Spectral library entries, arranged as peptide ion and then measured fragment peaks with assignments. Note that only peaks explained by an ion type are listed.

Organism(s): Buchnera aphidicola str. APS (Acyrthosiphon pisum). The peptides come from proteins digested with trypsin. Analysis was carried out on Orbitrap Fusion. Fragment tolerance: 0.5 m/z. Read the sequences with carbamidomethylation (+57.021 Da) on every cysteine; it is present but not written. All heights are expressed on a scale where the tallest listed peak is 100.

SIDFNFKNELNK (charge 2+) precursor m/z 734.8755
<1268.7, 22> y10, <1153.6, 11> y9, <1006.6, 22> y8, <892.5, 12> y7, <745.4, 12> y6, <617.4, 16> y5, <577.3, 18> b5, <560.2, 14> b5-NH3
<559.3, 10> b5-H2O, <485.3, 12> y4-H2O, <374.2, 12> y3, <316.2, 34> b3, <261.1, 29> y2, <244.2, 12> y2-NH3, <201.1, 37> b2, <183.0, 11> b2-H2O
<173.1, 100> a2, <147.0, 30> y1, <129.1, 41> y1-H2O, <120.1, 34> Imm-F
Certainty: very high, 99%

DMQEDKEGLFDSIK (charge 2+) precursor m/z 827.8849
<1280.8, 22> y11, <1036.6, 24> y9, <908.4, 47> y8, <818.6, 43> parent-H2O++, <779.5, 46> y7, <770.5, 43> y13++, <704.8, 28> y12++, <609.4, 28> y5
<504.3, 26> b4, <375.1, 21> b3, <347.2, 44> a3, <260.2, 28> y2, <247.1, 30> b2, <219.1, 100> a2, <147.1, 62> y1, <129.2, 68> y1-H2O
<120.2, 29> Imm-F
Certainty: very high, 99%

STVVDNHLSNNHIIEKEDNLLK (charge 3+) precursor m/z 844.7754
<1181.6, 35> b11, <1123.3, 87> y19++, <1102.8, 36> y9 13C, <1101.7, 41> y9, <1073.8, 54> y18++, <1064.9, 28> y18-H2O++ or y18-NH3++, <988.5, 51> y8, <890.7, 38> y15++
<834.0, 34> y14++, <782.4, 63> y20+++, <776.2, 29> y20-H2O+++, <753.5, 37> b7, <676.3, 35> y11++, <659.7, 100> b12++, <602.3, 41> y5, <551.5, 30> y9++
<288.2, 38> b3, <270.2, 60> b3-H2O, <260.3, 36> y2, <189.1, 38> b2, <185.2, 29> b4-H2O++, <147.1, 33> y1, <110.2, 34> Imm-H
Certainty: very high, 99%